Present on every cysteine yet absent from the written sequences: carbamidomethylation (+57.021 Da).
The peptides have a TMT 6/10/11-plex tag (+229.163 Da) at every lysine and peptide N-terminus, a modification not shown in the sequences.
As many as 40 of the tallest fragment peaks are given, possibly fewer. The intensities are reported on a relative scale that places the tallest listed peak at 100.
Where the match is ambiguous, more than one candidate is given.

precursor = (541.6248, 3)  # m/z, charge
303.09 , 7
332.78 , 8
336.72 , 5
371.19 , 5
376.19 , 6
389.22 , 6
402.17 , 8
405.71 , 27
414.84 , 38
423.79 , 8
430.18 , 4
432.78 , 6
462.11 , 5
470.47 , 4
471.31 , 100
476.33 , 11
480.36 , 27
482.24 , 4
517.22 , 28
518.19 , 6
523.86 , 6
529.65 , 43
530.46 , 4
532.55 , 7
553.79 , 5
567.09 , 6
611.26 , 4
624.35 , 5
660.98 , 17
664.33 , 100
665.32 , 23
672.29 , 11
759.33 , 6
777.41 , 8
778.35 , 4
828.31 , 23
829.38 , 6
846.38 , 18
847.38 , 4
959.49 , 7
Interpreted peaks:
mz,ion
303.09,y(2) +QR
402.17,y(3) +V
517.22,y(4) +D
664.33,y(5) +F
332.78,y(5)^2
777.41,y(6) +L
389.22,y(6)^2
432.78,y(7)^2 +S
476.33,y(8)^2 +S
430.18,b(2) +EA
672.29,b(4) +LE
759.33,b(5) +S
846.38,b(6) +S
959.49,b(7) +L
480.36,b(7)^2
553.79,b(8)^2 +F
611.26,b(9)^2 +D
660.98,b(10)^2 +V
828.31,b(6)-H2O
414.84,b(6)-H2O^2
471.31,b(7)-H2O^2
518.19,y(4) M+1
665.32,y(5) M+1
778.35,y(6) M+1
829.38,b(6)-H2O M+1
First choice: EALESSLFDVQR, almost certain
Calculated monoisotopic mass: 1621.8514 Da
Error: +0.7 ppm
Matched intensity: 78%
Source protein: Rootletin (Crocc, Q8CJ40)
Observed mass: 1621.853 Da
Order not fixed by the main ion series: E1-A2, L3-E4, Q11-R12

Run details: Species of origin: Mus musculus. The study tests whether alternative complement pathway factor B (Cfb) is needed for sub-RPE deposit formation in Efemp1 R345W knock-in mice, a model with features of age-related macular degeneration. Eye proteomes from aged mice of different genotypes were compared by TMT11 multiplexed quantitative proteomics. All runs are fractions of one pooled labelled sample. Cleavage enzyme: trypsin. Which instrument and fragmentation? Orbitrap Fusion Lumos and CID. MS2 resolution: low (0.5 m/z tolerance).